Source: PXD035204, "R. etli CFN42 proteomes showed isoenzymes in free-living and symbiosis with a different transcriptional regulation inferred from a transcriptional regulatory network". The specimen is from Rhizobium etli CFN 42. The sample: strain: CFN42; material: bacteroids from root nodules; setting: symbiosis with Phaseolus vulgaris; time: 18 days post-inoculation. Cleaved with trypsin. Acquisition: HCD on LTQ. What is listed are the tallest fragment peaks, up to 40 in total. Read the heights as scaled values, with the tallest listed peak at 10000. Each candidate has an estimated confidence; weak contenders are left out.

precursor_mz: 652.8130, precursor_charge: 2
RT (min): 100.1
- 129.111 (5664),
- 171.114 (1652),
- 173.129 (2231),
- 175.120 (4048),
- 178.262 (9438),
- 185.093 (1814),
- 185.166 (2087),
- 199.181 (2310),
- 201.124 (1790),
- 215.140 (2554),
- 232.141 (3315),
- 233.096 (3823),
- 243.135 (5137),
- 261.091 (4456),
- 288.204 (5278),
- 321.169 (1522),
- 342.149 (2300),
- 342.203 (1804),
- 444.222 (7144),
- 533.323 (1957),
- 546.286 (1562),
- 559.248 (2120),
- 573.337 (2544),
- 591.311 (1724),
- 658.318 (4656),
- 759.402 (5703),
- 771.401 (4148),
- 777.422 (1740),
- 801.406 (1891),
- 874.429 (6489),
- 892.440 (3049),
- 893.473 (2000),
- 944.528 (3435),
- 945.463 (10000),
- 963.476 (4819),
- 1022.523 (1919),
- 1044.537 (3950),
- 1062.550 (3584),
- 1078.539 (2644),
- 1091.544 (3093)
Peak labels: y1 at 175.120 | y2 at 288.204 | y5 at 573.337 | y7 at 759.402 | y8 at 874.429 | y9 at 945.463 | y10 at 1044.537 | b2 at 261.091 | b3-18 at 342.149 | a2 at 233.096
Match: EMVAN[+0.9840]GELGDIR
Chance of being right: 0.99
Mods: deamidation on N5; Calculated monoisotopic mass: 1303.6078 Da; Precursor mass error: +2.8 ppm; Bonds covered: 7 of 11; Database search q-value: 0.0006; From protein: Probable oxidoreductase protein (RHE_CH03642, Q2K439); Position in protein: 158-169; Taxon: Rhizobium etli